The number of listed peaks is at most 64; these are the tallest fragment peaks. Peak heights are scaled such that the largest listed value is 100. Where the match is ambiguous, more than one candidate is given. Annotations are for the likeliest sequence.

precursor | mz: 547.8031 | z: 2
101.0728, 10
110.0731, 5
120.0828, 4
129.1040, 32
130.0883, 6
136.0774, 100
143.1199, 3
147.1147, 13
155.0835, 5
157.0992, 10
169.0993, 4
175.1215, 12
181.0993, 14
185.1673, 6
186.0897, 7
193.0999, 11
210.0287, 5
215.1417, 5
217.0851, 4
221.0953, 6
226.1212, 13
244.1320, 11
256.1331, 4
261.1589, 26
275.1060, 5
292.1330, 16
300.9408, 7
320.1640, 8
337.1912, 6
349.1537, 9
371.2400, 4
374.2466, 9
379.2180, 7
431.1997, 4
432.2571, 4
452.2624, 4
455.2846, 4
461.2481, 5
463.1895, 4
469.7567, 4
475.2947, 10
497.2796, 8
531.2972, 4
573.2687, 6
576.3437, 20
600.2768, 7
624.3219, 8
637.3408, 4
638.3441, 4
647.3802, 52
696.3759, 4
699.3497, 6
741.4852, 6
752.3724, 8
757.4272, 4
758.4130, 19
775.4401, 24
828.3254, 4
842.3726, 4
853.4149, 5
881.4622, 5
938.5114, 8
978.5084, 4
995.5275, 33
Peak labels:
101.0728 Q immonium
129.1040 a2
130.0883 y1-NH3
136.0774 Y immonium
147.1147 y1
157.0992 b2
193.0999 int(GY-CO)
215.1417 int(TI)
221.0953 int(GY)
244.1320 y2-NH3
261.1589 y2
292.1330 int(YQ)
320.1640 b3
349.1537 int(GYQ)
374.2466 y3
379.2180 y7-H2O++
431.1997 b4-NH3
461.2481 y8-NH3++
469.7567 y8++
475.2947 y4
576.3437 y5
647.3802 y6
757.4272 y7-H2O
758.4130 y7-NH3
775.4401 y7
938.5114 y8
978.5084 y9-NH3
995.5275 y9
Leading candidate: VGYQATTINK, 99%
Molecular formula: C48H79N13O16
Precursor error: +13.6 ppm
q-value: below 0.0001
Protein match: Regulatory protein, TetR (C122C_1596, A0A9Q3SW05)
Species: Leuconostoc gasicomitatum
Neutral mass: 1093.592 Da
Residues the ladder does not order: none

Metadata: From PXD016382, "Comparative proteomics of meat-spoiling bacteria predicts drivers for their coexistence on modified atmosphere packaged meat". Sample details: material: bacterial cells; medium: meat simulation medium; time: exponential growth phase. The digest was prepared with trypsin. Data were collected with HCD fragmentation on Q Exactive HF-X.